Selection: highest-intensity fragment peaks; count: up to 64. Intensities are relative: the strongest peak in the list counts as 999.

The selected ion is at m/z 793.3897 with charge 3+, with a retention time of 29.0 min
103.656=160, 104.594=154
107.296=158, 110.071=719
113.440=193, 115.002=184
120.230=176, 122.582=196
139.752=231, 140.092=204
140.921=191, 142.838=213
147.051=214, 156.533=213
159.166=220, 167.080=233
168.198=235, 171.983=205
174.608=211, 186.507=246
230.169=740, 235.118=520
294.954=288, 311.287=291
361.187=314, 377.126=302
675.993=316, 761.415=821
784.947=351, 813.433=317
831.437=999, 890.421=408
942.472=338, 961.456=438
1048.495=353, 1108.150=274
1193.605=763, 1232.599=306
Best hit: [TMT6plex]-ANTNMEASHPHQPVLEMSR
Probability: 0.90
Not ruled out: none found
Theoretical neutral mass: 2377.1470 Da
Precursor mass error: +0.1 ppm
Stretches of unproven order: A1-E6, P10-Q12, P13-R19
Identified fragments:
immonium H: 110.071
intact tag: 230.169
y7-H2O: 813.433
y7: 831.437
b6: 890.421
y8-NH3: 942.472
b7: 961.456
b8: 1048.495
y10: 1193.605

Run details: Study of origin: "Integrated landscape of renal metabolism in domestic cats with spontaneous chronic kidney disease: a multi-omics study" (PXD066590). Sample species: Felis catus. Sample details: material: kidney cortex. Digestion was done with trypsin. MS/MS acquired on Orbitrap Fusion Lumos.